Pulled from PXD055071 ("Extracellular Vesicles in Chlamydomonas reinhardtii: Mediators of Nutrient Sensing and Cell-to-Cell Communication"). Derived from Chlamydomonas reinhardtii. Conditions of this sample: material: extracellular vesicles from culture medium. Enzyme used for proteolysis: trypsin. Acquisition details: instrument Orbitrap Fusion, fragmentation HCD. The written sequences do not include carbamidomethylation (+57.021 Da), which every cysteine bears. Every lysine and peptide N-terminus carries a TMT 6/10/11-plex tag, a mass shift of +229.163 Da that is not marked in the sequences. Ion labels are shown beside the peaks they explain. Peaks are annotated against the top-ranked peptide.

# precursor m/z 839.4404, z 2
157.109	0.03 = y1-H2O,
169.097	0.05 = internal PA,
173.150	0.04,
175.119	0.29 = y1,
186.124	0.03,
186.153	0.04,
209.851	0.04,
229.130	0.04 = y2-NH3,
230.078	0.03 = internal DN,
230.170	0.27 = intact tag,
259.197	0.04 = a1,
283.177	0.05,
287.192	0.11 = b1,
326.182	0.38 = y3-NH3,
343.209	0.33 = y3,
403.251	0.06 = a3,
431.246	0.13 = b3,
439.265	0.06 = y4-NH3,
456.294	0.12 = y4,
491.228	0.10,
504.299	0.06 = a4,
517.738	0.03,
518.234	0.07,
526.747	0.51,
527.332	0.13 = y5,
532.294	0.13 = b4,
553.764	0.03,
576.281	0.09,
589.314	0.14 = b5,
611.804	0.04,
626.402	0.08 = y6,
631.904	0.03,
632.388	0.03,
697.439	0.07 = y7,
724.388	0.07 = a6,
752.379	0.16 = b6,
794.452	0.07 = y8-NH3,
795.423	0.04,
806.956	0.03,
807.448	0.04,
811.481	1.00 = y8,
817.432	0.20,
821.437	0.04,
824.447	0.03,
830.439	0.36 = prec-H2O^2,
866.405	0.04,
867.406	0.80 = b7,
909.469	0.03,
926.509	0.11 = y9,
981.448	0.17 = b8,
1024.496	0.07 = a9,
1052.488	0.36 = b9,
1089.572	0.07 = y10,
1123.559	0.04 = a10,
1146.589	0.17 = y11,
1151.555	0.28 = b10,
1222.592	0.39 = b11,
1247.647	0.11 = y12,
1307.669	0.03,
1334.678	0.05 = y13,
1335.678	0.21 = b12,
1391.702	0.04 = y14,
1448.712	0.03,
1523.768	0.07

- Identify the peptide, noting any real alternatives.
  GGSTGYDNAVALPAR - 99%

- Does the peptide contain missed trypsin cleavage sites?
  None were missed.

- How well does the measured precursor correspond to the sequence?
  From the calculated m/z, 839.4415, an error of -1.3 ppm follows.

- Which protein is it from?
  Oxygen-evolving enhancer protein 1, chloroplastic (PSBO, P12853), residues 209 to 223 (not unique: other genes encoding it, 1).

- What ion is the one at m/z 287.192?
  The peak at m/z 287.192 is assigned to b1, which represents the first residue (G), charge 1+.